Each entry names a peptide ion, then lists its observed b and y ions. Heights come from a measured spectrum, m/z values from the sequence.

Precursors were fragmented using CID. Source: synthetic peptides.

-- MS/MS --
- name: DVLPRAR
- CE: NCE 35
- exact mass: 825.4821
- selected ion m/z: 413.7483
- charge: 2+
MZ	I(rel)	assignment
175.119	50	y1
215.103	110	b2
246.156	20	y2
250.159	120	y4^2+
306.701	130	y5^2+
328.187	10	b3
356.235	999	y6^2+
499.310	170	y4
581.341	20	b5
612.394	30	y5
652.378	30	b6

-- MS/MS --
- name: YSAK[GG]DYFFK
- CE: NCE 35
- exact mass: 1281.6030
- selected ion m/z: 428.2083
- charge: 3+
MZ	I(rel)	assignment
147.113	130	y1
221.128	70	y3^2+
251.103	320	b2
282.642	270	b4^2+
294.181	320	y2
302.660	200	y4^2+
322.140	60	b3
340.156	629	b5^2+
360.174	100	y5^2+
421.688	60	b6^2+
441.250	999	y3
481.243	549	y6^2+
495.222	80	b7^2+
516.761	899	y7^2+
560.277	969	y8^2+
564.278	150	b4
568.756	110	b8^2+
604.313	569	y4
679.305	130	b5
719.340	370	y5
842.368	30	b6
989.436	20	b7

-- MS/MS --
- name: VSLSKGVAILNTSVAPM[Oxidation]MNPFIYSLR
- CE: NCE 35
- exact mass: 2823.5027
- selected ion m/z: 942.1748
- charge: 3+
MZ	I(rel)	assignment
288.203	10	y2
375.235	60	y3
387.224	10	b4
515.319	10	b5
538.298	180	y4
570.797	30	y9^2+
572.340	30	b6
592.356	40	b12^2+
635.872	20	b13^2+
644.315	30	y10^2+
651.382	60	y5
671.409	90	b7
685.406	40	b14^2+
692.841	999	y11^2+
720.925	120	b15^2+
728.360	500	y12^2+
742.446	70	b8
769.451	10	b16^2+
777.894	30	y13^2+
798.451	30	y6
821.410	30	y14^2+
842.969	20	b17^2+
855.530	160	b9
871.934	30	y15^2+
895.504	260	y7
908.489	50	b18^2+
928.955	30	y16^2+
965.510	30	b19^2+
968.614	60	b10
985.497	50	y17^2+
1009.547	110	y8
1042.039	20	y18^2+
1077.558	30	y19^2+
1082.657	50	b11
1087.571	20	b21^2+
1127.092	30	y20^2+
1140.587	60	y9
1144.113	40	b22^2+
1155.603	20	y21^2+
1183.704	20	b12
1219.650	10	y22^2+
1225.645	50	b23^2+
1269.161	20	b24^2+
1270.737	50	b13
1287.622	30	y10
1319.708	10	y24^2+
1325.703	20	b25^2+
1369.805	170	b14
1384.675	709	y11
1440.842	300	b15
1455.712	230	y12
1554.781	30	y13

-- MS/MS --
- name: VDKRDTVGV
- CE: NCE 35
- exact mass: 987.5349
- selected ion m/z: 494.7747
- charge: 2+
MZ	I(rel)	assignment
175.108	20	y2
215.103	40	b2
375.224	10	y4
387.727	999	y7^2+
407.725	80	b7^2+
436.235	100	b8^2+
445.241	170	y8^2+
614.326	20	b5
646.352	10	y6
715.373	20	b6
774.447	20	y7
814.442	30	b7

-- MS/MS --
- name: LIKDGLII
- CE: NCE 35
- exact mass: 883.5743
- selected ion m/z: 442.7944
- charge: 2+
MZ	I(rel)	assignment
132.102	90	y1
227.175	250	b2
245.186	110	y2
320.705	90	b6^2+
329.710	140	y6^2+
355.270	40	b3
358.270	110	y3
377.247	370	b7^2+
386.252	400	y7^2+
415.292	360	y4
527.319	70	b5
530.318	20	y5
640.403	190	b6
658.413	999	y6
753.487	420	b7
771.497	50	y7

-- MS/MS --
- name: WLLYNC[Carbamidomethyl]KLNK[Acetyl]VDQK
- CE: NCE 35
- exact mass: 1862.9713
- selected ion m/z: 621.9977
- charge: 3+
MZ	I(rel)	assignment
275.171	110	y2
300.171	210	b2
390.198	30	y3
413.255	60	b3
489.267	40	y4
507.801	10	y8^2+
546.289	10	b8^2+
576.318	20	b4
587.816	50	y9^2+
644.838	90	y10^2+
659.372	20	y5
688.363	30	b10^2+
726.369	370	y11^2+
737.897	20	b11^2+
773.415	50	y6
782.911	999	y12^2+
795.411	250	b12^2+
839.453	280	y13^2+
850.392	10	b6
859.440	30	b13^2+
886.499	20	y7
1014.594	10	y8